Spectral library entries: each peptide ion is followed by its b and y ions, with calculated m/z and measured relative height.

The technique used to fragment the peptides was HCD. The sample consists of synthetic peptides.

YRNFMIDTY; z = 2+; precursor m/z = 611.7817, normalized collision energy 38
[182.081]=1000 y1
[283.129]=422 y2
[291.145]=21 b4(2+)
[320.172]=189 b2
[356.665]=13 b5(2+)
[398.156]=8 y3
[413.207]=4 b6(2+)
[434.215]=215 b3
[521.245]=6 b8(2+)
[581.283]=536 b4
[712.324]=887 b5
[825.408]=173 b6
[940.435]=793 b7
[1041.482]=32 b8
[1059.493]=5 y8

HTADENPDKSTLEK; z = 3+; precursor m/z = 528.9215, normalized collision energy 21
[147.113]=274 y1
[239.114]=389 b2
[276.155]=65 y2
[334.635]=27 b6(2+)
[353.211]=263 y6(2+)
[425.178]=443 b4
[440.675]=30 b8(2+)
[459.251]=605 y8(2+)
[490.287]=46 y4
[516.272]=1000 y9(2+)
[548.239]=33 b10(2+)
[554.221]=505 b5
[577.319]=258 y5
[580.793]=917 y10(2+)
[598.763]=56 b11(2+)
[638.307]=51 y11(2+)
[655.305]=64 b12(2+)
[668.263]=387 b6
[673.825]=902 y12(2+)
[705.414]=84 y6
[719.826]=336 b13(2+)
[724.349]=905 y13(2+)
[820.441]=43 y7
[880.343]=132 b8
[917.494]=94 y8

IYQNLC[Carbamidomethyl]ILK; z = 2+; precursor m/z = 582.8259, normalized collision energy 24
[147.113]=126 y1
[260.197]=93 y2
[277.155]=431 b2
[323.701]=3 y5(2+)
[373.281]=48 y3
[405.213]=108 b3
[444.752]=193 y7(2+)
[519.256]=43 b4
[526.284]=407 y8(2+)
[533.312]=167 y4
[632.340]=32 b5
[646.396]=94 y5
[760.439]=427 y6
[792.371]=18 b6
[888.497]=1000 y7
[905.455]=33 b7
[1018.539]=24 b8
[1051.560]=294 y8

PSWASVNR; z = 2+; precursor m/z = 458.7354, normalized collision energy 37
[175.119]=281 y1
[185.092]=293 b2
[289.162]=57 y2
[388.230]=67 y3
[442.208]=16 b4
[475.262]=408 y4
[546.299]=778 y5
[732.379]=611 y6
[819.411]=1000 y7

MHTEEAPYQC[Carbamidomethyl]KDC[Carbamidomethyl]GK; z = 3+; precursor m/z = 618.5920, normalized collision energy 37
[147.113]=83 y1
[204.134]=124 y2
[269.107]=1000 b2
[314.623]=12 b5(2+)
[364.165]=405 y3
[370.154]=105 b3
[384.162]=45 y6(2+)
[448.192]=13 y7(2+)
[479.192]=343 y4
[480.200]=22 b8(2+)
[499.197]=53 b4
[529.723]=53 y8(2+)
[578.250]=343 y9(2+)
[607.287]=204 y5
[613.768]=79 y10(2+)
[628.240]=153 b5
[678.290]=13 y11(2+)
[699.277]=438 b6
[742.811]=22 y12(2+)
[767.317]=470 y6
[793.335]=40 y13(2+)
[861.864]=17 y14(2+)
[895.376]=179 y7
[1058.439]=189 y8
[1155.492]=376 y9
[1226.529]=48 y10
[1355.572]=20 y11

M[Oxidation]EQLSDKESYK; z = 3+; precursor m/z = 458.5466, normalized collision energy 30
[147.113]=698 y1
[277.085]=160 b2
[310.176]=230 y2
[327.676]=380 y5(2+)
[385.190]=228 y6(2+)
[397.208]=560 y3
[405.144]=201 b3
[428.706]=1000 y7(2+)
[485.248]=779 y8(2+)
[518.228]=86 b4
[526.251]=799 y4
[549.277]=171 y9(2+)
[613.799]=261 y10(2+)
[654.346]=322 y5
[769.373]=274 y6
[856.405]=517 y7
[969.489]=155 y8

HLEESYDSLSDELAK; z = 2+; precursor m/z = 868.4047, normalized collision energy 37
[147.113]=417 y1
[218.150]=488 y2
[251.150]=1000 b2
[460.277]=221 y4
[509.235]=273 b4
[596.267]=194 b5
[662.336]=246 y6
[961.390]=307 b8